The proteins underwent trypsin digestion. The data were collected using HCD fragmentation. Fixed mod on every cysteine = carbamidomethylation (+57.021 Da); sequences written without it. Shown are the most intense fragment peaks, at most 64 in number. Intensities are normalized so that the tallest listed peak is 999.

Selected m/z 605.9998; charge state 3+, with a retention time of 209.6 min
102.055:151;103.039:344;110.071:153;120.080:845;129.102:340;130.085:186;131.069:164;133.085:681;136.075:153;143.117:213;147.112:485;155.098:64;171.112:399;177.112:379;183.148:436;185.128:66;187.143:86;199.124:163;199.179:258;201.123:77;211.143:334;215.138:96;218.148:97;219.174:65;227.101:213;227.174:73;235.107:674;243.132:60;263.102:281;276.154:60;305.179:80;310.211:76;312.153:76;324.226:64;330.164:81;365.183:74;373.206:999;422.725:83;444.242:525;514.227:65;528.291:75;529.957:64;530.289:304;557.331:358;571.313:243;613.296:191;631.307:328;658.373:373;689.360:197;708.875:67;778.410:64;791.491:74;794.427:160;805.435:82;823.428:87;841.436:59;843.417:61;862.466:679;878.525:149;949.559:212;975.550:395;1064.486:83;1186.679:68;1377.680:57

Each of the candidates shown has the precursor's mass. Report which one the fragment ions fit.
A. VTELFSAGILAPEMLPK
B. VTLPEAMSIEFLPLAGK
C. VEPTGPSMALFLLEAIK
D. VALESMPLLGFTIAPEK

The peptide is VALESMPLLGFTIAPEK (D).

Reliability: 99%
Annotation: 102.055 -> immonium E; 120.080 -> immonium F; 129.102 -> y1-H2O; 130.085 -> y1-NH3; 143.117 -> a2; 147.112 -> y1; 171.112 -> b2; 183.148 -> internal PL-CO; 185.128 -> internal AL; 187.143 -> internal TI-CO; 199.179 -> internal LL-CO; 211.143 -> internal PL; 215.138 -> internal TI; 227.101 -> internal PE; 227.174 -> internal LL; 243.132 -> internal LE; 276.154 -> y2; 312.153 -> internal LES-H2O; 324.226 -> internal PLL; 330.164 -> internal LES; 373.206 -> y3; 422.725 -> y8-H2O++; 444.242 -> y4; 557.331 -> y5; 613.296 -> b6-H2O; 631.307 -> b6; 658.373 -> y6; 805.435 -> y7; 823.428 -> b8-H2O; 841.436 -> b8; 862.466 -> y8; 975.550 -> y9